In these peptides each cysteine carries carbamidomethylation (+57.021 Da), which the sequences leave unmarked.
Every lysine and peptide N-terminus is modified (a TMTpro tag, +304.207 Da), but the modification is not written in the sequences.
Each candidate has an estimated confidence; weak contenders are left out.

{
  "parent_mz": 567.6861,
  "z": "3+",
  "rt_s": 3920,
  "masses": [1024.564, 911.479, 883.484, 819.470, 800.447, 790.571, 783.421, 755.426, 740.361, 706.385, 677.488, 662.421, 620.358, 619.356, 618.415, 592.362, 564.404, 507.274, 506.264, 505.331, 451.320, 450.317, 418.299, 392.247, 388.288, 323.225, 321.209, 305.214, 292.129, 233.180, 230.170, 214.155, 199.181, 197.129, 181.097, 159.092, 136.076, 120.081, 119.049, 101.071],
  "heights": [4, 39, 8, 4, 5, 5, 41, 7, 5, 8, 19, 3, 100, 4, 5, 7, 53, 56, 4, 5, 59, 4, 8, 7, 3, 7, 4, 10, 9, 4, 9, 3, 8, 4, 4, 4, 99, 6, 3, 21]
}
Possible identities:
1) SDLYQIILK | 0.99
PTMs: only the fixed ones | Calculated monoisotopic mass: 1700.0370 Da | Error: -0.3 ppm | Matched intensity: 82% | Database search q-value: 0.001 | Protein match: Calpain-1 catalytic subunit (CAPN1, P07384) | Residues: 232-240 | Neutral mass: 1700.036 Da | Peptide ends: one end was not made by the enzyme
Explained peaks: 101.071 = imm(Q), 136.076 = imm(Y), 292.129 = int(YQ), 305.214 = intact tag, 392.247 = b1, 451.320 = y1, 507.274 = b2, 564.404 = y2, 592.362 = a3, 620.358 = b3, 677.488 = y3, 755.426 = a4, 783.421 = b4, 790.571 = y4, 883.484 = a5, 911.479 = b5, 1024.564 = b6

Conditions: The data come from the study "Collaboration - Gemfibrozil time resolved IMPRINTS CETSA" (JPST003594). The material is from Homo sapiens. Recorded for this sample: strain: PC3; fraction: 17. Protein digestion was performed with trypsin. Fragment spectra were generated by HCD and measured on Q Exactive.